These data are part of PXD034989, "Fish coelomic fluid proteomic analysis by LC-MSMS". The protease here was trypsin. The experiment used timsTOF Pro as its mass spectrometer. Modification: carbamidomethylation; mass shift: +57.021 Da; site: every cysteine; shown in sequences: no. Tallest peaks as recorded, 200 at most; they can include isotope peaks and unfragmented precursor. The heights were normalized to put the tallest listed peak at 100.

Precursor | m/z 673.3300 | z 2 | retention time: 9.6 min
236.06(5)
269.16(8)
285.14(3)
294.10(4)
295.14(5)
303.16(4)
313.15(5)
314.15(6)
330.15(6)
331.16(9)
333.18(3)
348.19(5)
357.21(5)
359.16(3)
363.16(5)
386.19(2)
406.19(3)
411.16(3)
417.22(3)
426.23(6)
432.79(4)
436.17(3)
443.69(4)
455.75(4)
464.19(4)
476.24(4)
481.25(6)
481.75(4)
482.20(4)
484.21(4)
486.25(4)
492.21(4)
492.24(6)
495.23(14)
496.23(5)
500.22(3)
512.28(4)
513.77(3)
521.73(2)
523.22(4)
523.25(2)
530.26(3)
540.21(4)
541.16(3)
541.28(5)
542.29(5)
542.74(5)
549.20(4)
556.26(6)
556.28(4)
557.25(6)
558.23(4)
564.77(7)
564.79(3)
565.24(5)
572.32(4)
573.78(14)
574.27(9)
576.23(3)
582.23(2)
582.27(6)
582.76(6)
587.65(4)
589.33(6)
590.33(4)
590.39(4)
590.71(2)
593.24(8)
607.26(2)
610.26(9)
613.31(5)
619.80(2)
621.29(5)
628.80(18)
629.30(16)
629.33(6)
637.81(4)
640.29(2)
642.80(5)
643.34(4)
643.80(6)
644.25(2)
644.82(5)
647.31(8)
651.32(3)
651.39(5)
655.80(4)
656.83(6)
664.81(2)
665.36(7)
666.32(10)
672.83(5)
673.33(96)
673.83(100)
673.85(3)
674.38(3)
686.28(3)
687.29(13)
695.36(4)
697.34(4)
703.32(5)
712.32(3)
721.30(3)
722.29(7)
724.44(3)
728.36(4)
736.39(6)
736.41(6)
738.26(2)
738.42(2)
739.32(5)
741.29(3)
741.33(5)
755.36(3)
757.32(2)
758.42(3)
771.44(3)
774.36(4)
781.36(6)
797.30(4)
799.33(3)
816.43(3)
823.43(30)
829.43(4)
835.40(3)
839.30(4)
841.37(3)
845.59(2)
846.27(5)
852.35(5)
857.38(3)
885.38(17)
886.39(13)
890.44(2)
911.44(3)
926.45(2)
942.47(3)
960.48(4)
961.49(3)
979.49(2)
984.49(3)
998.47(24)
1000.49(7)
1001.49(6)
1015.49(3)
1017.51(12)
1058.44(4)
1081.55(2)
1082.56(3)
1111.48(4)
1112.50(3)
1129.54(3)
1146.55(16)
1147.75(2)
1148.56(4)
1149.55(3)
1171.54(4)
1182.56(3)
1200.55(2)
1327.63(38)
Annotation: y3 +NSK = 348.19; y5 +QI = 589.33; y7 +SF = 823.43; y8 +H = 960.48; y9 +G = 1017.51; y10 +E = 1146.55; y10(2+) = 573.78; y11(2+) +Q = 637.81; b5 = 523.22; b6 +S = 610.26; b7 +F = 757.32; b8 +Q = 885.38; b9 +I = 998.47; b10 +N = 1112.50; y3-NH3 = 331.16; y8-H2O = 942.47; y9-NH3 = 1000.49; y10-H2O(2+) = 564.77; y11-H2O(2+) = 628.80; b7-H2O = 739.32; a5 = 495.23; a6 = 582.27; a8 = 857.38; precursor-NH3(2+) = 664.81; precursor(2+) = 673.33; internal-EGHS = 411.16; internal-HSFQ = 500.22; a5 isotope = 496.23; y11-H2O(2+) isotope = 629.30; precursor(2+) isotope = 673.83; b8 isotope = 886.39; y8 isotope = 961.49; y9-NH3 isotope = 1001.49
Putative IDs:
  AQEGHSFQINSK | high, 99%
Mods: none | Elemental formula: C57H88N18O20 | Calculated monoisotopic mass: 1344.6422 Da | Error: +2.4 ppm | Intensity explained: 45% | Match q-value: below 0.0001 | Stretches of unproven order: S11-K12